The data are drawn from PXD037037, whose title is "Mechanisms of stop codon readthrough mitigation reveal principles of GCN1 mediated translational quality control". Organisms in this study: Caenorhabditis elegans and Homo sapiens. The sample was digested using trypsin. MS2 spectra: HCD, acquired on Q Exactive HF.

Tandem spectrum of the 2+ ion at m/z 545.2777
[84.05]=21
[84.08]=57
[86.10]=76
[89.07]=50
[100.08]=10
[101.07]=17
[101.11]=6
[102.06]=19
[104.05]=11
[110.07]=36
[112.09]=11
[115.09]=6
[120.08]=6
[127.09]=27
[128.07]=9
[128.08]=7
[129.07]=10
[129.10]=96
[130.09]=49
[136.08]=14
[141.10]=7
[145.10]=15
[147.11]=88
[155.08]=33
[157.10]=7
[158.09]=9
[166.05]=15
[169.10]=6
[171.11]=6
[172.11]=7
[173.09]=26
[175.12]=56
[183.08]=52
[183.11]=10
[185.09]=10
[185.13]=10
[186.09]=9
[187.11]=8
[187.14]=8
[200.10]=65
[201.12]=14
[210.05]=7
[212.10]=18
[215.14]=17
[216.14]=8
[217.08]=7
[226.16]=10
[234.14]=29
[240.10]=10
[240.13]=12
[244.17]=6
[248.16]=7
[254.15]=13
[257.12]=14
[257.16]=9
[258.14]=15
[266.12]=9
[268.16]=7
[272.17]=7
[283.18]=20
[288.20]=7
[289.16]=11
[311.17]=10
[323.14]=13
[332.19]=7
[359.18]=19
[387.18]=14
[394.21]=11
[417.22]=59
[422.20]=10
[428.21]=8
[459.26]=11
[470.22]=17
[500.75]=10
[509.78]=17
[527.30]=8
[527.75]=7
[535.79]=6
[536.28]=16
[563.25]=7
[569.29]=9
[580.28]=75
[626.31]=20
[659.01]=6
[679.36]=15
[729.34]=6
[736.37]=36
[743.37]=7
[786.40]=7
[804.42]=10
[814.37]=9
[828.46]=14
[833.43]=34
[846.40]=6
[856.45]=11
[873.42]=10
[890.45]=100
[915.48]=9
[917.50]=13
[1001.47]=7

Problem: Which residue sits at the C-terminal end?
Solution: The residue is arginine (R).

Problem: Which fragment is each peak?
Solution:
- 175.12: y1+
- 289.16: y2+
- 417.22: y3+
- 580.28: y4+
- 679.36: y5+
- 736.37: y6+
- 833.43: y7+
- 890.45: y8+
- 200.10: b2+
- 257.12: b3+
- 158.09: y1-NH3+
- 563.25: y4-NH3+
- 873.42: y8-NH3+
- 1001.47: y9-NH3+
- 183.08: b2-NH3+
- 240.10: b3-NH3+
- 172.11: a2+
- 212.10: int GPG
- 254.15: int PGV
- 311.17: int GPGV
- 84.05: Q-NH3 immonium
- 101.07: Q immonium
- 112.09: R-NH3 immonium
- 136.08: Y immonium

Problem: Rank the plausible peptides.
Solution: AQGPGVYQNR
Confidence: very strong, 99%

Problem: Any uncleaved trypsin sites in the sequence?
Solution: Zero.